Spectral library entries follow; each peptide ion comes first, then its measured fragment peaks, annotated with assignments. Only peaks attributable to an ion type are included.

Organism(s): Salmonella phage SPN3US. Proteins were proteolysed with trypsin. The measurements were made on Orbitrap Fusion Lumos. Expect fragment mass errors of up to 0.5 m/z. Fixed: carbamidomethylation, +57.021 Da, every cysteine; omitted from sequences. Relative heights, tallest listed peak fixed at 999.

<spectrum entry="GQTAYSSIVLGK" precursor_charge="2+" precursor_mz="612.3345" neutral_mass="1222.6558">
<mz>866.52 186.09 703.43 169.11 317.23 603.37 416.29 204.20 129.05 1038.61 147.08 937.60 136.05 287.16 269.21 340.26 616.36 704.40</mz>
<abundance>999 900 710 651 542 500 487 480 468 448 403 384 375 340 328 297 276 133</abundance>
<assignment>"y8" "b2" "y7" "b2-NH3" "y3" "precursor-H2O 2+" "y4" "y2" "y1-H2O" "y10" "y1" "y9" "imm(Y)" "b3" "b3-H2O" "b4-H2O" "y6" "y7 13C"</assignment>
</spectrum>
ID confidence: 98%